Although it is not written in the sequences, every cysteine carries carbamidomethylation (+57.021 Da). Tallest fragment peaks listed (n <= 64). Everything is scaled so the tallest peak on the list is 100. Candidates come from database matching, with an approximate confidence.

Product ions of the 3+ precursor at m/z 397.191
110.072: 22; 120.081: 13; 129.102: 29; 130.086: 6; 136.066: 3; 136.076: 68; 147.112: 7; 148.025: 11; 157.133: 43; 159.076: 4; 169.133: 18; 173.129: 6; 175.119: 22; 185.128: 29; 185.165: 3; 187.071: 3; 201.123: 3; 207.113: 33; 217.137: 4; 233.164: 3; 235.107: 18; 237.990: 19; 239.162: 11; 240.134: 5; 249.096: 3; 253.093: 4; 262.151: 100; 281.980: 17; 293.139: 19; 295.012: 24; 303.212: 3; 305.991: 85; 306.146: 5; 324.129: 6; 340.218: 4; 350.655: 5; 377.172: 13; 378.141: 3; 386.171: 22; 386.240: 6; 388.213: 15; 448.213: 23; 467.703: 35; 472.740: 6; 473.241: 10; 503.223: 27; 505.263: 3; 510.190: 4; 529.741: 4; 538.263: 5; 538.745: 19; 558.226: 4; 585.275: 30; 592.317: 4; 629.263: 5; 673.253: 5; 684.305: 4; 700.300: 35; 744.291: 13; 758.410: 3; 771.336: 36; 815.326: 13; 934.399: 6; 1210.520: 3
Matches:
1. LAAYADHADSR - 0.99
PTMs: none; Molecular formula: C50H76N16O18; Bond coverage: 9 of 10; Protein's organism: Homo sapiens
Fragment assignments:
  110.072 Imm-H
  136.076 Imm-Y
  157.133 a2
  159.076 int AD-CO
  175.119 y1
  185.128 b2
  187.071 int AD
  207.113 int AY-CO
  235.107 int AY
  253.093 int DH
  262.151 y2
  293.139 y5²⁺
  306.146 int AAY
  324.129 int ADH
  350.655 y6²⁺
  386.171 y7²⁺
  448.213 y4
  467.703 y8²⁺
  503.223 y9²⁺
  529.741 y10-H2O²⁺
  538.745 y10²⁺
  585.275 y5
  700.300 y6
  771.336 y7
  934.399 y8

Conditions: This sample is of Homo sapiens origin. Fragmentation by HCD.